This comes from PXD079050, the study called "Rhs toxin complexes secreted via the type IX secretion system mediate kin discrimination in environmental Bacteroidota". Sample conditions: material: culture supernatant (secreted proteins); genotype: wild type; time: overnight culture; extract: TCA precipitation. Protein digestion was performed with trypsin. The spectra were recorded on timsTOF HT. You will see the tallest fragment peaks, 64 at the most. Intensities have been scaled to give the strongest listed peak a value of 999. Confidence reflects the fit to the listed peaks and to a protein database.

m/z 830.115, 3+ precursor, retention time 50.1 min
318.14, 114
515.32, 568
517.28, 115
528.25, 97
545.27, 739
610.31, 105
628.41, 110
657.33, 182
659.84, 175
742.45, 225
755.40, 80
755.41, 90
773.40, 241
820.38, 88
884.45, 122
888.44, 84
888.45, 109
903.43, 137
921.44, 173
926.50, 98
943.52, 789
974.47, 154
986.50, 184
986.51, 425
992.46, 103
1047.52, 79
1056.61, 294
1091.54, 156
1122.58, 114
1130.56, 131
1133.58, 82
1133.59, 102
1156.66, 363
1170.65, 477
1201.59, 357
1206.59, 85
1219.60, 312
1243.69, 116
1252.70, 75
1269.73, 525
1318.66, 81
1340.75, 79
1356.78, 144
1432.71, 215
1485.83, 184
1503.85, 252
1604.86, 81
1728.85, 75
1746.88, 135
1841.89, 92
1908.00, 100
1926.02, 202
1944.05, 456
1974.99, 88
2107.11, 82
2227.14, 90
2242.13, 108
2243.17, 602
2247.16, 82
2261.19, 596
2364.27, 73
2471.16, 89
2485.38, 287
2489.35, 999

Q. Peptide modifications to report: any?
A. No reportable modification.

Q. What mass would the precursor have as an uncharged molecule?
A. Result 2487.323 Da; calc: (m/z − 1.00728) × 3.

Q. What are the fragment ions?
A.
515.32 → y5
628.41 → y6 +L
742.45 → y7 +N
943.52 → y9 +NS
1056.61 → y10 +I
1170.65 → y11 +N
1269.73 → y12 +V
1340.75 → y13 +A
1604.86 → y15 +YT
1944.05 → y18 +PIE
2107.11 → y19 +Y
2261.19 → y21 +PG
545.27 → b5
755.41 → b7 +PI
884.45 → b8 +E
1047.52 → b9 +Y
1219.60 → b11 +TA
1318.66 → b12 +V
1432.71 → b13 +N
1746.88 → b16 +INS
2243.17 → b21
926.50 → y9-NH3
1252.70 → y12-NH3
1926.02 → y18-H2O
1122.58 → y21-NH3 2+
528.25 → b5-NH3
1130.56 → b10-H2O
1201.59 → b11-H2O
1728.85 → b16-H2O
517.28 → a5
318.14 → internal-PGY
657.33 → internal-PGYPIE

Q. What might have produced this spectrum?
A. {"INPGYPIEYTAVNINSNLPATVK": "99%"}
Probably co-isolated: KLAASEKSEVIISFPNSEGILEK, 3+, precursor 830.45. Ions: y9 986.51, y10 1133.59, b11 1156.66, b13 1356.78, b14 1503.85